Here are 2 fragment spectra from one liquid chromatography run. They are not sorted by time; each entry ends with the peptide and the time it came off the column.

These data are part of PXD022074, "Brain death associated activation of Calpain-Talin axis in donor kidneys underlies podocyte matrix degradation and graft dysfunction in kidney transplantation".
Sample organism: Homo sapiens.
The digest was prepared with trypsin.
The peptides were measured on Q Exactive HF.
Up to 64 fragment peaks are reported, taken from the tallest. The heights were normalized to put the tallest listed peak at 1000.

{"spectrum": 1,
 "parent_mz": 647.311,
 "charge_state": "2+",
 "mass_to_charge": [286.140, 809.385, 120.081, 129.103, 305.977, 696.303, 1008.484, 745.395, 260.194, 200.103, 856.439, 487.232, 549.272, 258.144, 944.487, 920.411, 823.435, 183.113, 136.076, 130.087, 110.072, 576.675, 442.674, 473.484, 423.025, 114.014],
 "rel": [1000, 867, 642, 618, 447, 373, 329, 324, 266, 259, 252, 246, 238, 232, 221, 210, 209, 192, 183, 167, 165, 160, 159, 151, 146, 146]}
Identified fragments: 260.194: y2; 549.272: y4; 696.303: y5; 809.385: y6; 1008.484: y8; 286.140: b3; 129.103: y1-H2O; 130.087: y1-NH3; 745.395: y6-CH4SO; 920.411: y7-NH3; 944.487: y8-CH4SO; 258.144: a3; 200.103: AQ internal
Assignment: DGLAQLM(ox)C(cam)ELK
Confidence: confident
Recorded at 52.3 min

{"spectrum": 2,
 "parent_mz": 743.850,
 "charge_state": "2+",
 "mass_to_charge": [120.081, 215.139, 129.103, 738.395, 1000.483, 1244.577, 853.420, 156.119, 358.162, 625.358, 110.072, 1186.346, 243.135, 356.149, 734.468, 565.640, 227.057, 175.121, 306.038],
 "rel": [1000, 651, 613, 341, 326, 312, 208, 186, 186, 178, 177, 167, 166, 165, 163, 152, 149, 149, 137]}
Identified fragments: 175.121: y1; 738.395: y6; 853.420: y7; 1000.483: y8; 1244.577: y10; 243.135: b2; 358.162: b3; 215.139: a2; 120.081: imm(F)
Assignment: LEDEFDMFALTR
Confidence: confident
Recorded at 66.3 min